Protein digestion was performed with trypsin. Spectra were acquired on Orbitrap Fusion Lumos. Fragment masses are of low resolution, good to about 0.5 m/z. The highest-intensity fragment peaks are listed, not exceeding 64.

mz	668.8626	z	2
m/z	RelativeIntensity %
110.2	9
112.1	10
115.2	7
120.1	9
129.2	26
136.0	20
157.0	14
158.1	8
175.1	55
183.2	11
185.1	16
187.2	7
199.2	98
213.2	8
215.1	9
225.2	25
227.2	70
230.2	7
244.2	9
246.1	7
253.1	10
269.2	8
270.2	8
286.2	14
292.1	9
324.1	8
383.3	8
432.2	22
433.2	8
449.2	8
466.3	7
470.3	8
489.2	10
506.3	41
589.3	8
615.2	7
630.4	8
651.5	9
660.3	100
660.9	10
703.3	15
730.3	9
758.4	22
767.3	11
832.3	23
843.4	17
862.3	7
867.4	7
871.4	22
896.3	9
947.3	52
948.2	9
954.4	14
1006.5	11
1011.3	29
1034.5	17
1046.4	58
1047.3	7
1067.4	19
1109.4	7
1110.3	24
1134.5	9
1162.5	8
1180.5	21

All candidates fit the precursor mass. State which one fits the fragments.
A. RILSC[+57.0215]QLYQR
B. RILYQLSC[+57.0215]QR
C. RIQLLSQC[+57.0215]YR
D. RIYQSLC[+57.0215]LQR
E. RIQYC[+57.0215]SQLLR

RILSC[+57.0215]QLYQR, option A. Count of matched b and y ions: 14 for A, 8 for B, 6 for C, 7 for D and 6 for E.

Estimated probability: 0.99
Labelled peaks: 136.0 imm Y, 157.0 y1-H2O, 175.1 y1, 253.1 b2-NH3, 270.2 b2, 286.2 y2-NH3, 383.3 b3, 449.2 y3-NH3, 466.3 y3, 470.3 b4, 630.4 b5, 660.3 p-H2O^2, 730.3 a6, 758.4 b6, 843.4 a7, 867.4 y6, 871.4 b7, 954.4 y7, 1006.5 a8, 1034.5 b8, 1067.4 y8, 1180.5 y9